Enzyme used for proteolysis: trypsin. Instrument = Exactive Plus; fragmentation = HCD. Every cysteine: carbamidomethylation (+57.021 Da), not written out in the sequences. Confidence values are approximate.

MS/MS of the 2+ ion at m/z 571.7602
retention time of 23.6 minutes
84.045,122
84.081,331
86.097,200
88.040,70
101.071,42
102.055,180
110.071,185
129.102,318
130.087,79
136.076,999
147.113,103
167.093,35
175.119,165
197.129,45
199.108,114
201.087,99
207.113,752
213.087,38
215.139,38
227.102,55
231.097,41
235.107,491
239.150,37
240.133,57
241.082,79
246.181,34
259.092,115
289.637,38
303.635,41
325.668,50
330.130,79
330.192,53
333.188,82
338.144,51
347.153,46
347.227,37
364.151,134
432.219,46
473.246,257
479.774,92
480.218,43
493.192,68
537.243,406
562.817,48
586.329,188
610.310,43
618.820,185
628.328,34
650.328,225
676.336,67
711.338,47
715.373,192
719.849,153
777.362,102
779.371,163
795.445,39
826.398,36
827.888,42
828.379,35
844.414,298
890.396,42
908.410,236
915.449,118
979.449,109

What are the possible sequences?
- YAEEIGM[+15.9949]GTR, high

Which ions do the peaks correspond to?
175.119 -> y1+ | 333.188 -> y3+ | 480.218 -> y4+ | 537.243 -> y5+ | 650.328 -> y6+ | 325.668 -> y6++ | 779.371 -> y7+ | 908.410 -> y8+ | 979.449 -> y9+ | 235.107 -> b2+ | 364.151 -> b3+ | 493.192 -> b4+ | 473.246 -> y5-CH4SO+ | 586.329 -> y6-CH4SO+ | 715.373 -> y7-CH4SO+ | 844.414 -> y8-CH4SO+ | 890.396 -> y8-H2O+ | 915.449 -> y9-CH4SO+ | 207.113 -> a2+ | 201.087 -> int. AE | 231.097 -> int. EE-CO | 241.082 -> int. EE-H2O | 259.092 -> int. EE | 330.130 -> int. AEE | 84.045 -> imm(E-H2O) | 86.097 -> imm(L/I) | 102.055 -> imm(E) | 136.076 -> imm(Y)

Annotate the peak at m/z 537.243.
Peak m/z 537.243 -> y5+: the last 5 residues (GMGTR), charge 1+.